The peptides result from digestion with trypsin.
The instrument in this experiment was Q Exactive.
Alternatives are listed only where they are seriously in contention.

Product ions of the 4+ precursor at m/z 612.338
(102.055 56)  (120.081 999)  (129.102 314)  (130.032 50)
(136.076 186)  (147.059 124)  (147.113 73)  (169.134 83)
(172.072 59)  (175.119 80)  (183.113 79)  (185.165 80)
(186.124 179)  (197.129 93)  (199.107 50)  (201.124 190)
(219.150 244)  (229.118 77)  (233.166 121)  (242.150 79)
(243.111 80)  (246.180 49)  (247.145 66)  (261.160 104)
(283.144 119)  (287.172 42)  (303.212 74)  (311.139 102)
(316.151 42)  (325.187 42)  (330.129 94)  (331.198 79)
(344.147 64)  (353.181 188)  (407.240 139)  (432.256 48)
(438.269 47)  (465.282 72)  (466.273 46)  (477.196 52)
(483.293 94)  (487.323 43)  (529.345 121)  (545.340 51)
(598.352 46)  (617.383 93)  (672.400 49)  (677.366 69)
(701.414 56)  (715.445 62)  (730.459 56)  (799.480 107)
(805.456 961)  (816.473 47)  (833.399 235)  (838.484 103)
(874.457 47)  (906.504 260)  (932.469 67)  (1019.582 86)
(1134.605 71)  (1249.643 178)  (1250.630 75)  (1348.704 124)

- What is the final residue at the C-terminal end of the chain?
  Lysine, symbol K.

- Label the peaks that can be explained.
  147.11 is y1 +K | 303.21 is y2 +R | 432.26 is y3 +E | 545.34 is y4 +I | 805.46 is y6 +PY | 906.50 is y7 +T | 1019.58 is y8 +L | 1134.61 is y9 +D | 1249.64 is y10 +D | 1348.70 is y11 +V | 186.12 is b2 +GK | 287.17 is b3 +T | 483.29 is b5 +PV | 242.15 is b5²⁺ | 838.48 is b9 | 129.10 is y1-H2O | 465.28 is b5-H2O | 169.13 is internal PV-CO | 172.07 is internal NG | 197.13 is internal PV | 199.11 is internal TP | 201.12 is internal DL-CO | 219.15 is internal FV-CO | 229.12 is internal DL | 233.17 is internal LF-CO | 243.11 is internal NGA | 247.15 is internal FV | 261.16 is internal LF | 330.13 is internal VDD | 344.15 is internal DDL | 477.20 is internal FVDD | 102.06 is immonium E | 120.08 is immonium F | 136.08 is immonium Y

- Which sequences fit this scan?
  GKTPVINGALFVDDLTPYIERK
Match confidence: 0.99